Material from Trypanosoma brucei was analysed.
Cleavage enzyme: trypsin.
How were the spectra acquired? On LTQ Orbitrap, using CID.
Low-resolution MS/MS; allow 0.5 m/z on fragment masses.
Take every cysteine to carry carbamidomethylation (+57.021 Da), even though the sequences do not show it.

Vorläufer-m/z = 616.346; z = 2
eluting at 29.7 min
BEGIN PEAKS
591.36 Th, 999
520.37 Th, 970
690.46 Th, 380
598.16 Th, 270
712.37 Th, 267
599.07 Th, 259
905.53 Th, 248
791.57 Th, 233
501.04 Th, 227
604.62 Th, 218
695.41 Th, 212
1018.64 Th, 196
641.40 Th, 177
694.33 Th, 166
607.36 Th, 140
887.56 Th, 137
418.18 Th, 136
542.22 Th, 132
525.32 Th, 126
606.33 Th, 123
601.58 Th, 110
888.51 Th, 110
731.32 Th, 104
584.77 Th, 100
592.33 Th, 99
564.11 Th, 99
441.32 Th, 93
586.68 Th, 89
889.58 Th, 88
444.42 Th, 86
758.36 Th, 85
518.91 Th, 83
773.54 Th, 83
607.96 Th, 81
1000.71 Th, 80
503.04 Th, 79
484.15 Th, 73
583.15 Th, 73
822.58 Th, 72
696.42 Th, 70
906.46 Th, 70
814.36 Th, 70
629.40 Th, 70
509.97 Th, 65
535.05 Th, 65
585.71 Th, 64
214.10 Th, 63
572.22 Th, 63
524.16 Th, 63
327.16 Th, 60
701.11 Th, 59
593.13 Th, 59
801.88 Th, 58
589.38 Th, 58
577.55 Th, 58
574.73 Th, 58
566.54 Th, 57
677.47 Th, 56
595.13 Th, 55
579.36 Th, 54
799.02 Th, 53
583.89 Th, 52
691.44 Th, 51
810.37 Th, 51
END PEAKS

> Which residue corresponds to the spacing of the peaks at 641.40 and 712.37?
The observed gap, 70.97, agrees with the residue mass of alanine (A), 71.04.

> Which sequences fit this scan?
#1 VNINTVAPFTR (confident, 99%)

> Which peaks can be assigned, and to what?
520.37 y4 | 591.36 y5 | 690.46 y6 | 905.53 y8 | 1018.64 y9 | 509.97 y9^2 | 214.10 b2 | 327.16 b3 | 441.32 b4 | 542.22 b5 | 641.40 b6 | 712.37 b7 | 887.56 y8-18 | 525.32 b5-17 | 694.33 b7-18 | 695.41 b7-17 | 791.57 y7 or b8-18 | 607.36 precursor-18^2 | 592.33 y5 M+1 | 691.44 y6 M+1 | 696.42 b7-17 M+1 | 906.46 y8 M+1

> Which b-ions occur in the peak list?
b2, b3, b4, b5, b6 and b7.

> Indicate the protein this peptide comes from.
Procyclic form surface glycoprotein (Tb10.26.0790, Q389L7), residues 111 to 121.